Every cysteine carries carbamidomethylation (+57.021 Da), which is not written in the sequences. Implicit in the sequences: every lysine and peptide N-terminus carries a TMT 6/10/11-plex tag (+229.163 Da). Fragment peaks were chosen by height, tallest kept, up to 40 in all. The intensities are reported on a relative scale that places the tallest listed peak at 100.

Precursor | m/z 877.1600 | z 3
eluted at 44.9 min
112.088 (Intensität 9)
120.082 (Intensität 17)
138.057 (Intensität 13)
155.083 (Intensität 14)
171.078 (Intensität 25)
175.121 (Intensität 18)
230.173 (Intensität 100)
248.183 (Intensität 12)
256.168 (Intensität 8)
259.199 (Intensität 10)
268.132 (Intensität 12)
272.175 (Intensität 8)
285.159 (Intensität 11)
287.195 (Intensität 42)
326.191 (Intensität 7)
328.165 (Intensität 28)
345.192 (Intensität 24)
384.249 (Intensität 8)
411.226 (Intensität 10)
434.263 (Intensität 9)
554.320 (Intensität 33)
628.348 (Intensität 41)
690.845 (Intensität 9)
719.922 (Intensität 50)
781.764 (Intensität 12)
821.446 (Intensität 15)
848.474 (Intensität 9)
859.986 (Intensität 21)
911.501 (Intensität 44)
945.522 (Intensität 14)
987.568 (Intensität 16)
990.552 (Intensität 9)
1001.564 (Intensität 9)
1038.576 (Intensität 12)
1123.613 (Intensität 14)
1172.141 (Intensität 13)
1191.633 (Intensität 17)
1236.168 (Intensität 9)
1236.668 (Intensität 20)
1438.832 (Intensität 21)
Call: GPP(+15.99)GPP(+15.99)GLAGEP(+15.99)GKP(+15.99)GIP(+15.99)GLP(+15.99)GR
How sure: tentative, 40%
Alternatives: something unlisted [tentative, 60%]
Labelled peaks:
| m/z | ion |
|---|---|
| 112.088 | immonium R-NH3 |
| 155.083 | int GP |
| 171.078 | int P(+15.99)G |
| 175.121 | y1 |
| 230.173 | tag ion |
| 259.199 | a1 |
| 268.132 | int PP(+15.99)G |
| 287.195 | b1 |
| 328.165 | y3-NH3 |
| 345.192 | y3 |
| 384.249 | b2 |
| 554.320 | b4 |
| 628.348 | y6 |
| 719.922 | y12++ |
| 781.764 | y22+++ |
| 821.446 | b7 |
| 848.474 | y15++ |
| 859.986 | b14++ |
| 911.501 | y9 |
| 1001.564 | b17++ |
| 1038.576 | y19++ |
| 1123.613 | y21++ |
| 1172.141 | y22++ |
| 1191.633 | b11 |
| 1438.832 | y12 |

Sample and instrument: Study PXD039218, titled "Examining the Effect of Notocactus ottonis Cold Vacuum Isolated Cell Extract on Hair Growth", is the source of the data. Skin proteins extracted, FASP trypsin digestion, TMT 10-plex labelling, basic pH reversed-phase stage-tip fractionation into 12 fractions, LC-MS/MS on Q Exactive. The sample: organism: Mus musculus; material: skin; treatment: vehicle (propylene glycol, ethanol, water); time: 1 week; fraction: 4. Enzymatic digestion was performed using trypsin. Precursors were fragmented using HCD; instrument: Q Exactive.